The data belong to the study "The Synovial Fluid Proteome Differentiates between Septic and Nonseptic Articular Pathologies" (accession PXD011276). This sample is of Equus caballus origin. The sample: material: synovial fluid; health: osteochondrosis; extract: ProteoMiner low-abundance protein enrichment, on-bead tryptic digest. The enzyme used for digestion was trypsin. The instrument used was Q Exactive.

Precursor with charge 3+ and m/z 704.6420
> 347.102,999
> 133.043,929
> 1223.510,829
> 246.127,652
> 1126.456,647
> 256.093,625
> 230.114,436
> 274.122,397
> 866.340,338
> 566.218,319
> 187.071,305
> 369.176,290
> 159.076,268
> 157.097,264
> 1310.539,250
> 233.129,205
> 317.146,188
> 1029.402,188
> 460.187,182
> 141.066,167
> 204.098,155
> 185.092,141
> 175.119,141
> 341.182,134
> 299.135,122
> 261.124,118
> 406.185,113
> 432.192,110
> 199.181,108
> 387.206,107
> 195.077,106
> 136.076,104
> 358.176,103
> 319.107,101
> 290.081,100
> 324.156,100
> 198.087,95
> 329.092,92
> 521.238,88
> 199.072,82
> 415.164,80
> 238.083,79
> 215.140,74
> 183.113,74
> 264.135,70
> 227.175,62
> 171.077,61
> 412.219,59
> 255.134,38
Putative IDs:
#1 GEC[+57.0215]LITQSPPYYHC[+57.0215]AC[+57.0215]R	99%
Molecular formula: C89H134N26O28S3 | Share of listed intensity explained: 80% | Backbone bonds with an ion: 11 of 16 | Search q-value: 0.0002 | Source protein: Hyaluronan binding protein 2 (HABP2, F6VZ73) | Position in protein: 95-111 | Neutral mass: 2110.904 Da | Residues whose order the peaks leave open: G1-E2, I5-Q7, Y12-H13, A15-C16
Fragment assignments: 175.119 (y1), 406.185 (y3), 566.218 (y4), 866.340 (y6), 1029.402 (y7), 1126.456 (y8), 1223.510 (y9), 1310.539 (y10), 187.071 (b2), 347.102 (b3), 460.187 (b4), 329.092 (b3-H2O), 159.076 (a2), 319.107 (a3), 432.192 (a4), 157.097 (internal-SP-CO), 185.092 (internal-SP), 199.181 (internal-LI-CO), 215.140 (internal-IT), 227.175 (internal-LI), 230.114 (internal-TQ), 233.129 (internal-PY-CO), 246.127 (internal-C[+57.0215]L-CO), 261.124 (internal-PY), 274.122 (internal-C[+57.0215]L), 290.081 (internal-EC[+57.0215]), 299.135 (internal-TQS-H2O), 317.146 (internal-TQS), 358.176 (internal-PPY), 387.206 (internal-C[+57.0215]LI), 521.238 (internal-PPYY), 133.043 (imm. C(cam)), 136.076 (imm. Y)